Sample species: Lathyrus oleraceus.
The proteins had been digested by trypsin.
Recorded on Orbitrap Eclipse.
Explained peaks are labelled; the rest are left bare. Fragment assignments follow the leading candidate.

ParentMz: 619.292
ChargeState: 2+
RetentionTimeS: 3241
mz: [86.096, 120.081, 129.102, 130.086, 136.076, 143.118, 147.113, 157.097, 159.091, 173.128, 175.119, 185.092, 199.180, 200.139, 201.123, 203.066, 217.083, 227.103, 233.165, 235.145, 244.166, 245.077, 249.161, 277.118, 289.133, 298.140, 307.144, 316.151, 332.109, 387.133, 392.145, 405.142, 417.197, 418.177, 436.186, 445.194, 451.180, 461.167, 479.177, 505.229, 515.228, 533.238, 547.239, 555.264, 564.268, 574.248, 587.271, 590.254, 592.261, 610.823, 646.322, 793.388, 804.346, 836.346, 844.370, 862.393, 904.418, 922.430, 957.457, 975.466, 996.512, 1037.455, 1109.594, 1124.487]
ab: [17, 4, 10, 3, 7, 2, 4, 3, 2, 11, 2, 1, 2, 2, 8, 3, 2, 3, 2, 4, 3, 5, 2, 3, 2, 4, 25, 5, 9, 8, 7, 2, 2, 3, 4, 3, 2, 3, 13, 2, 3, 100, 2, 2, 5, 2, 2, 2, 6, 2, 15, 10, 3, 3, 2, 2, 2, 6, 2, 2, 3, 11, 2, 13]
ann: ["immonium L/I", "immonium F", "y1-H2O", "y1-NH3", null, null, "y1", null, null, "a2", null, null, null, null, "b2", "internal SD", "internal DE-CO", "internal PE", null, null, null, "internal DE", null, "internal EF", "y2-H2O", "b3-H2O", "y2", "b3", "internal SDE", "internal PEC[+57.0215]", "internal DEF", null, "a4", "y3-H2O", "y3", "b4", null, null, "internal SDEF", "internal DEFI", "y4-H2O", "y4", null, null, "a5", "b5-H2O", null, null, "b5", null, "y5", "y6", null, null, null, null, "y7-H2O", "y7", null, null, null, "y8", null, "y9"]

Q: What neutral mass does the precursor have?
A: The expression (m/z − 1.00728) × 2 evaluates to 1236.569 Da.

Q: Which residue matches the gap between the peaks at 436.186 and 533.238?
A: The spacing comes out at 97.052. That corresponds to proline (P), residue mass 97.053.

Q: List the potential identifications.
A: ISDEFIPEC[+57.0215]K [0.99]

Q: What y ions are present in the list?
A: y1, y2, y3, y4, y5, y6, y7, y8 and y9.

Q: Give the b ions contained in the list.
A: b2, b3, b4 and b5.

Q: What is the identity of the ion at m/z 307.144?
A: m/z 307.144 is due to y2, that is, the last 2 residues (CK), charge 1+.